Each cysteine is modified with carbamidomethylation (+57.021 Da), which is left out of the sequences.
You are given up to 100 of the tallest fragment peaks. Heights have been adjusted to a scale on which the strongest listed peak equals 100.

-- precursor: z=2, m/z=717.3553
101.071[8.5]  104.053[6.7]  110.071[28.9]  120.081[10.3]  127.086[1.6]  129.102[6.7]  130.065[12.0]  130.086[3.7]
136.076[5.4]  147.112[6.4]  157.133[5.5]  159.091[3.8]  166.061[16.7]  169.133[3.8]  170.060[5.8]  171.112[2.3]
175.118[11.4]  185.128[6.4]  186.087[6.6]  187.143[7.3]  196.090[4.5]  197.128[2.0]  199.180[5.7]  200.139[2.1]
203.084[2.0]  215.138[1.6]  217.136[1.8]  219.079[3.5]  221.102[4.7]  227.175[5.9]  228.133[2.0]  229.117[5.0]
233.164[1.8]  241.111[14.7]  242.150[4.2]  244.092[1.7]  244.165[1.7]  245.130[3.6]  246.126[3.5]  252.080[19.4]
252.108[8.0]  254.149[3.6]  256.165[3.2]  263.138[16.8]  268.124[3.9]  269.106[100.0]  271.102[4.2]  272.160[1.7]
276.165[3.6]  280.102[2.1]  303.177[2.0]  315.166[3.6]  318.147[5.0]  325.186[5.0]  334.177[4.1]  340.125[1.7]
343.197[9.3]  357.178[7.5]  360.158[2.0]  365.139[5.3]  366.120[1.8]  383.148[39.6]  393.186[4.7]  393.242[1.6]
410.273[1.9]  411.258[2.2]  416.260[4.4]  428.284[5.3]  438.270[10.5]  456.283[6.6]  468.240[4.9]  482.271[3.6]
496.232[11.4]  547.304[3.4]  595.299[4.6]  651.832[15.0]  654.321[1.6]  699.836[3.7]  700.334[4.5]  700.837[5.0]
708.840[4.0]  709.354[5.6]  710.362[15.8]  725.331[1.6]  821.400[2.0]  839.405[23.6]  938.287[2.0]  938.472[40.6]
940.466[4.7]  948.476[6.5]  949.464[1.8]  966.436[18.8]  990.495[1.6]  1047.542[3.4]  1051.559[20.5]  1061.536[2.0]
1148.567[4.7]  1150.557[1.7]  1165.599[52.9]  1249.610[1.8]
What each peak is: 269.106 (b2), 1165.599 (y9), 938.472 (y7), 383.148 (b3), 110.071 (imm(H)), 839.405 (y6), 1051.559 (y8), 710.362 (y5), 651.832 (y10²⁺), 241.111 (a2), 175.118 (y1), 496.232 (b4), 101.071 (imm(Q)), 252.108 (internal HN), 104.053 (imm(M)), 136.076 (imm(Y)), 365.139 (b3-H2O), 229.117 (internal VE), 468.240 (a4), 1148.567 (y9-NH3), 595.299 (b5), 416.260 (y3), 242.150 (internal LQ), 708.840 (precursor-NH3²⁺), 245.130 (internal ML), 547.304 (y4), 200.139 (internal NI-CO), 303.177 (y2), 228.133 (internal NI), 821.400 (y6-H2O), 217.136 (internal ML-CO), 366.120 (b3-NH3)
Interpretation: MHNIVEYMLQR 99%
Modifications: none
Molecular formula: C62H100N18O17S2
Backbone bonds with an ion: 10 of 10
From protein: Transportin-1 (TNPO1, Q92973)
Species: Homo sapiens
Observed mass: 1432.696 Da
Order not shown by the fragments: none

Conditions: Organism of origin: Homo sapiens. Sample details: strain: K562; treatment: none (nuclear proteome); extract: nuclear extract, FASP digest; method: label-free, SAX fractionation; fraction: SAX pH 6. The technique used to fragment the peptides was HCD.